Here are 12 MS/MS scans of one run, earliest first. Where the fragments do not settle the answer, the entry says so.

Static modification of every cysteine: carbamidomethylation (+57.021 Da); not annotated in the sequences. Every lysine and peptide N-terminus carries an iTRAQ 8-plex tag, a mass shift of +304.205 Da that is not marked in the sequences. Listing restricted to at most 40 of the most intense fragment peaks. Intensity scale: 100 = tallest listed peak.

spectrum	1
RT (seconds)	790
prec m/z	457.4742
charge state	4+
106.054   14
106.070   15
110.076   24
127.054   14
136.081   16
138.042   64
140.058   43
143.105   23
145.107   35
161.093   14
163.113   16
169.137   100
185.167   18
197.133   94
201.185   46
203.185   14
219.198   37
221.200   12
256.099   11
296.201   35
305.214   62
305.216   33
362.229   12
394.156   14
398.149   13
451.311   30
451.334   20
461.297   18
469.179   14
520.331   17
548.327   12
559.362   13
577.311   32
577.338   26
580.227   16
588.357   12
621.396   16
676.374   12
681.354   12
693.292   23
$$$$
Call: no peptide assigned

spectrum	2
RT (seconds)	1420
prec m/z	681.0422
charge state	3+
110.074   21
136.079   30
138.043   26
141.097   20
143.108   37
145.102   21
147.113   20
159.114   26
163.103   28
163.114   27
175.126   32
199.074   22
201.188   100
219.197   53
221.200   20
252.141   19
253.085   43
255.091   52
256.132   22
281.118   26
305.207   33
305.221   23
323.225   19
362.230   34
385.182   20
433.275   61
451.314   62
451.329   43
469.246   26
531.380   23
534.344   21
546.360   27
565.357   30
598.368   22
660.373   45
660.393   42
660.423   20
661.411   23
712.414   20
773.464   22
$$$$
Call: GALNLTGQLGDVM(+15.99)K, probable, 90%
Formula: C74[13C]14H153N23[15N]2O27S
Explained intensity: 22%
Order not shown by the fragments: T6-M13
What each peak is: 305.207 whole tag; 362.230 b1; 433.275 b2; 451.314 y1; 546.360 b3; 660.393 b4; 773.464 b5

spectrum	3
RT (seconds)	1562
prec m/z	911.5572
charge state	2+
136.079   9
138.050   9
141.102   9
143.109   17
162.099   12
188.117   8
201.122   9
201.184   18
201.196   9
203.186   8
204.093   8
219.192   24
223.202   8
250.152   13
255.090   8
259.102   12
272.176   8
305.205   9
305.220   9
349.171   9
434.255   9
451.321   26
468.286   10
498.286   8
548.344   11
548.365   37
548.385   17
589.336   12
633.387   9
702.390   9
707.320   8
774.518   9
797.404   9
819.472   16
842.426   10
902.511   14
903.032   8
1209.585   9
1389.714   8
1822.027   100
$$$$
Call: TLNSVVENLPK, probable, 90%
Formula: C67[13C]14H140N20[15N]2O24
Explained intensity: 17%
Order not shown by the fragments: T1-N3, S4-V5, V6-L9
What each peak is: 451.321 y1; 548.365 y2; 633.387 b3; 819.472 b5; 903.032 prec-NH3++

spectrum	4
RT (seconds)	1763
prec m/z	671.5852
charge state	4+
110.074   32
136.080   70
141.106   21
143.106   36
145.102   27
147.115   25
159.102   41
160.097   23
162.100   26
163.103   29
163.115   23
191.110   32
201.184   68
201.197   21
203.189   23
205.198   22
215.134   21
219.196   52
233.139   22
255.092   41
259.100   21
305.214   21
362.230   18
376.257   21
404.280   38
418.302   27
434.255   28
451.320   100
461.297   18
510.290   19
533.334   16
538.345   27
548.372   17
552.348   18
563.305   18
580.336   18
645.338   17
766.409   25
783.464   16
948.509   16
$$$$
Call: no reliable match

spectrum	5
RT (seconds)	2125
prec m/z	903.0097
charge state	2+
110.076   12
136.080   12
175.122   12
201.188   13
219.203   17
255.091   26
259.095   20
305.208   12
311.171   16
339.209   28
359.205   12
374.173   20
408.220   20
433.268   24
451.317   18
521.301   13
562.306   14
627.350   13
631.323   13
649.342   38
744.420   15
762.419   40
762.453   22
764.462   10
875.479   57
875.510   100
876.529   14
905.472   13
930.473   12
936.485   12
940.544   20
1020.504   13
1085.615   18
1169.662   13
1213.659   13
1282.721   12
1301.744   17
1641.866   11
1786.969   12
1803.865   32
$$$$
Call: QESILPLQSLQTGS, probable, 90%
Formula: C71[13C]7H133N20[15N]O27
Explained intensity: 37%
Order not shown by the fragments: P6-S14
What each peak is: 305.208 whole tag; 374.173 y4-H2O; 433.268 b1; 562.306 b2; 631.323 b3-H2O; 649.342 b3; 744.420 b4-H2O; 762.419 b4; 875.510 b5; 930.473 y9; 1282.721 b9-H2O

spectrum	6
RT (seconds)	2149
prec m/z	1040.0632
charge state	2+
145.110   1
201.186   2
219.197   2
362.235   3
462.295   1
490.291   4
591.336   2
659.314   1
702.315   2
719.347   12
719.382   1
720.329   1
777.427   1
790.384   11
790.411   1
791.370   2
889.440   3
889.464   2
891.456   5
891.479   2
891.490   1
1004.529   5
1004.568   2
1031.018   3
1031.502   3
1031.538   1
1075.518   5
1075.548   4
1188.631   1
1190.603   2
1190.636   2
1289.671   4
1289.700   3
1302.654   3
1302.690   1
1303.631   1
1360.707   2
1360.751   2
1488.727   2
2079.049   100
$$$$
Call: GQTWNIWVAPGTTMGR, likely, 70%; GQTWNLWVAPGTTMGR, unlikely, 30%
These differ only by I and L, which have the same mass.
What each peak is (first sequence): 362.235 b1; 462.295 a2; 490.291 b2; 591.336 b3; 702.315 y7-NH3; 719.347 y7; 777.427 b4; 790.384 y8; 889.464 y9; 891.456 b5; 1004.529 b6; 1031.018 prec-H2O++; 1031.538 prec-NH3++; 1075.548 y10; 1188.631 y11; 1190.636 b7; 1289.700 b8; 1302.654 y12; 1360.751 b9; 1488.727 y13

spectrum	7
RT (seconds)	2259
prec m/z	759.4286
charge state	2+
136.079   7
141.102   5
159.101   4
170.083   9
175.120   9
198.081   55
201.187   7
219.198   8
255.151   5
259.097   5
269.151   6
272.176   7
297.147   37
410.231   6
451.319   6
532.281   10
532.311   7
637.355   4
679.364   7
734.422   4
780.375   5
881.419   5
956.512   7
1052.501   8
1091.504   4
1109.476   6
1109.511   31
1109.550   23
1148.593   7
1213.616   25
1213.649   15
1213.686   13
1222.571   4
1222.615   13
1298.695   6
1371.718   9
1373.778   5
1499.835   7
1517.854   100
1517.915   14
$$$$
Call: SGLTAFYSVLR, probable, 90%
Formula: C63[13C]7H112N17[15N]O19
Explained intensity: 24%
Order not shown by the fragments: S1-L3, T4-A5, Y7-L10
What each peak is: 175.120 y1; 637.355 y5; 734.422 b5; 956.512 y8; 1517.854 prec

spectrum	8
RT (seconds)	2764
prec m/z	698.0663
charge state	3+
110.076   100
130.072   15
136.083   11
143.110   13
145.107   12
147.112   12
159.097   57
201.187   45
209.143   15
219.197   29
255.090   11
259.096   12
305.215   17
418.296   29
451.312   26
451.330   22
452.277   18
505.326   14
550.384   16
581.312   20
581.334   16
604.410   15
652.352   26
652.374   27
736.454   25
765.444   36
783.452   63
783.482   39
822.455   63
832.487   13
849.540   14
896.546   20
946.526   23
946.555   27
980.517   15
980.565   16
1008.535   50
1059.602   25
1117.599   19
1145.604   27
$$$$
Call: LSVIDNIHLPPTLLSR, probable, 90%
Formula: C88[13C]7H162N25[15N]O26
Explained intensity: 14%
Order not shown by the fragments: V3-N6, I7-H8, P10-R16
What each peak is: 305.215 whole tag; 418.296 b1; 505.326 b2; 783.482 y7; 896.546 y8; 946.555 b6

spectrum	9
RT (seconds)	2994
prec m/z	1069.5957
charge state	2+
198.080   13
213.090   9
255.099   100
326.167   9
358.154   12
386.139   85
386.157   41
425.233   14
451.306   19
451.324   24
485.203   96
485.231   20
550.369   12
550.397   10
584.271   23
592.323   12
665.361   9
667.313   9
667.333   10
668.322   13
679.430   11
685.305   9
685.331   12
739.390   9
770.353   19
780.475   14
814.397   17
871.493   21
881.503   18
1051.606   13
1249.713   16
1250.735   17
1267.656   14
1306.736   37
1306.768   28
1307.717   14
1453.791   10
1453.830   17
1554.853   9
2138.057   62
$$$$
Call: ATDFGLATADGINLLEGR, possible, 60%
What each peak is: 592.323 b3; 739.390 b4; 871.493 y8; 1267.656 b10

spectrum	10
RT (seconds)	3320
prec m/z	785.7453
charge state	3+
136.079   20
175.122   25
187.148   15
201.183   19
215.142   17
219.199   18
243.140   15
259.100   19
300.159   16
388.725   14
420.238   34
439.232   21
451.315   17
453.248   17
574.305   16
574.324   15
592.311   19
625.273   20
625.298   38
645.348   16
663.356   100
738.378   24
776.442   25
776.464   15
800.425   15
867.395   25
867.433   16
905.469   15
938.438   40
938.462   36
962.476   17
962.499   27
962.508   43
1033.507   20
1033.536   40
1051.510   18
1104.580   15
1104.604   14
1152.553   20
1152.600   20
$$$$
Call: DATALEGAAVTLAELGEYTR, confident, 99%
Formula: C95[13C]7H167N26[15N]O36
Explained intensity: 47%
Order not shown by the fragments: A2-A4, E6-G7, T11-L12, G16-E17, Y18-R20
What each peak is: 420.238 b1; 439.232 y3; 574.305 b3-H2O; 625.298 y5; 645.348 b4-H2O; 663.356 b4; 738.378 y6; 776.442 b5; 867.433 y7; 938.462 y8; 962.508 b7; 1033.536 b8; 1104.580 b9; 1152.600 y10

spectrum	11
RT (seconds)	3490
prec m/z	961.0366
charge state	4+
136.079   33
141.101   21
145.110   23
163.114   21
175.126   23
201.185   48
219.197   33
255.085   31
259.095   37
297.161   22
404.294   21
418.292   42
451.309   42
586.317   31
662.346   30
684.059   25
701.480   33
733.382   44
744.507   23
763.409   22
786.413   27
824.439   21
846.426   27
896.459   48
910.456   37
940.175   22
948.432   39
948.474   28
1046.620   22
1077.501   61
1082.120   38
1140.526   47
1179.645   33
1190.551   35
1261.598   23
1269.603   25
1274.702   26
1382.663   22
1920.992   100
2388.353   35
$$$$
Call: GIKPFVTLFHWDLPQALEDEYGGFLSPR, possible, 60%
What each peak is: 684.059 b12+++; 896.459 y8; 1082.120 b13++; 1140.526 y10; 1382.663 y12; 2388.353 b15

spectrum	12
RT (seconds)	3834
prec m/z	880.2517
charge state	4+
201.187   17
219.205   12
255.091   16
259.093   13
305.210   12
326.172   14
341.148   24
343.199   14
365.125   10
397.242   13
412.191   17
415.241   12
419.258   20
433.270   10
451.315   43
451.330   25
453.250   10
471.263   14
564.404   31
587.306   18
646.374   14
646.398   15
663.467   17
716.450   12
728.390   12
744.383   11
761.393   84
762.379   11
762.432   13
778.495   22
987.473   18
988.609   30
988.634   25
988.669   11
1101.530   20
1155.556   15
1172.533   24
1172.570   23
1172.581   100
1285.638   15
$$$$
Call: NLNDPENAIIGAFAGALTGAITTPLDVIK, probable, 90%
Formula: C144[13C]14H261N39[15N]2O48
Explained intensity: 44%
Order not shown by the fragments: L2-N3, D4-N7, I9-T18, G19-T23, P24-L25
What each peak is: 305.210 whole tag; 326.172 int. PLD; 343.199 int. GALT; 419.258 b1; 451.315 y1; 564.404 y2; 646.374 b3; 663.467 y3; 716.450 y11++; 744.383 b4-NH3; 778.495 y4; 988.634 y6; 1101.530 b7; 1155.556 b8-NH3; 1172.581 b8

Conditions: The analysed material came from Arachis hypogaea. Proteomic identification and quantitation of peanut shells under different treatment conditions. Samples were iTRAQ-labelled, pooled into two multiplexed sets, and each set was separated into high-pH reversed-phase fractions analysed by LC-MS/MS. iTRAQ-labelled peptides pooled, fractionated by high-pH (pH 9.8) reversed-phase HPLC on a Prominence system, fractions analysed on a TripleTOF 5600. The sample: run type: fraction series; material: shell; extract: high-pH reversed-phase peptide fraction; itraq channels: mixed treatment conditions. For digestion, trypsin was used. Instrument used: TripleTOF 5600.